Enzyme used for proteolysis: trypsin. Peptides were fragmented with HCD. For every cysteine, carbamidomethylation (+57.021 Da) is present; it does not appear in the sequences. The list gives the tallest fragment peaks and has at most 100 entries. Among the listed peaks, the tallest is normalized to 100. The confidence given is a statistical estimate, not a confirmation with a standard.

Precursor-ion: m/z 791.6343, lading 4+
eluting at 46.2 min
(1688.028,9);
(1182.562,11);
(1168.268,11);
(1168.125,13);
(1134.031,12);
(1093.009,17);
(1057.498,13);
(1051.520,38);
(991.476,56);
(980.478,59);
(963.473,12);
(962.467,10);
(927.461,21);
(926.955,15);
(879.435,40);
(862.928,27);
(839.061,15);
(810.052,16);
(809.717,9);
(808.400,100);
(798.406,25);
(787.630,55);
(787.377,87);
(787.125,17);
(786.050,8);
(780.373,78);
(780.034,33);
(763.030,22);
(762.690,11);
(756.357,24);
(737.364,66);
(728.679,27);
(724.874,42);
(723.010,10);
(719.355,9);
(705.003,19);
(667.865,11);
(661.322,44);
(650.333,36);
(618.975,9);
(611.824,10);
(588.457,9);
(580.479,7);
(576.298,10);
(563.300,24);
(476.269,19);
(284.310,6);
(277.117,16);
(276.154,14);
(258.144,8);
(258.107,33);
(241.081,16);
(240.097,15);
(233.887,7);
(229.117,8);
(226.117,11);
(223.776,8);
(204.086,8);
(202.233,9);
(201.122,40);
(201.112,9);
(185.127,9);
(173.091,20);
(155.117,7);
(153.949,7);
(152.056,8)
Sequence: DIKEKLCYVALDFEQEMATAASSSSLEK (confidence 99%)
Modified residues: only the fixed ones; Calculated mass: 3162.5101 Da; Precursor error: -0.6 ppm; Share of listed intensity explained: 73%; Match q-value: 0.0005; Measured neutral mass: 3162.508 Da; Residues whose order the peaks leave open: D1-I2, K3-Y8, V9-D12, S25-L26, E27-K28
Fragment annotation: 808.400 -> y8 | 787.377 -> prec-NH3++++ | 737.364 -> y7 | 980.478 -> y10 | 991.476 -> b16++ | 787.630 -> prec-NH3++++ isotope | 661.322 -> b16+++ | 724.874 -> b12++ | 879.435 -> y9 | 201.122 -> a2 | 1051.520 -> y11 | 650.333 -> y6 | 258.107 -> int(EQ) | 862.928 -> b14++ | 728.679 -> b18+++ | 798.406 -> b13++ | 563.300 -> y5 | 927.461 -> b15++ isotope | 173.091 -> int(AT) | 476.269 -> y4 | 705.003 -> b17+++ | 787.125 -> prec-H2O++++ | 277.117 -> int(FE) | 810.052 -> b21+++ isotope | 926.955 -> b15++ | 240.097 -> int(EQ-H2O) | 276.154 -> y2 | 1057.498 -> y20++ | 1134.031 -> b19-H2O++ | 963.473 -> y10-H2O isotope | 1182.562 -> y12 | 962.467 -> y10-H2O | 809.717 -> b21+++ | 719.355 -> y7-H2O | 185.127 -> int(AL) | 258.144 -> y2-H2O | 229.117 -> b2